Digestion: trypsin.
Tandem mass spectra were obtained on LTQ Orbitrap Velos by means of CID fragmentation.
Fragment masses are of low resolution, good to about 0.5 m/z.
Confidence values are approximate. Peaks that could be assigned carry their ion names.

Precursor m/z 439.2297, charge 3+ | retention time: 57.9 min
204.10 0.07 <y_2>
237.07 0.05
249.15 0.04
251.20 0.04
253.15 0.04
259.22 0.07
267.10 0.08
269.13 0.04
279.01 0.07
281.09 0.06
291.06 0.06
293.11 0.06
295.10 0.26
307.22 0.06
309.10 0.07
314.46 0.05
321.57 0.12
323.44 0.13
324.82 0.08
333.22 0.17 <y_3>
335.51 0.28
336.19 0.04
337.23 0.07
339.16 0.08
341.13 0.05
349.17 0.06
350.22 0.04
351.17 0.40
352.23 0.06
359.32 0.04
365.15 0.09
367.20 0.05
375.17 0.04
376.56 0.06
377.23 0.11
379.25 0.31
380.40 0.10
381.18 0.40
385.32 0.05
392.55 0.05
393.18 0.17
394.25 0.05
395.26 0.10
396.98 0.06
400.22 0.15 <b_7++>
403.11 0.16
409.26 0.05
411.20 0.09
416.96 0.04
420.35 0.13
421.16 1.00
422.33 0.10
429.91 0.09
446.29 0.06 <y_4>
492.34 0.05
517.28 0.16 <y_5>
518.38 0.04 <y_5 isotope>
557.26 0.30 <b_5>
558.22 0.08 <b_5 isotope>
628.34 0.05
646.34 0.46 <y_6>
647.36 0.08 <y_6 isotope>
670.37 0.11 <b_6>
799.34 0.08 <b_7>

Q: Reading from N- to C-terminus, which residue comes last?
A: That is lysine (K).

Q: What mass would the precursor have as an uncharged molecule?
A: The m/z less the proton mass (1.00728), all multiplied by 3, is 1314.667 Da.

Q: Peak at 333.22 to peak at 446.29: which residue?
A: Difference 113.07, in line with leucine or isoleucine (L/I) (residue mass 113.08).

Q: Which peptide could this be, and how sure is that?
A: ADEQLIEALEGK
Match probability: 99%

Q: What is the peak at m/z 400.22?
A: The peak at m/z 400.22 is the ion b_7++, which here means the first 7 residues (ADEQLIE), charge 2+.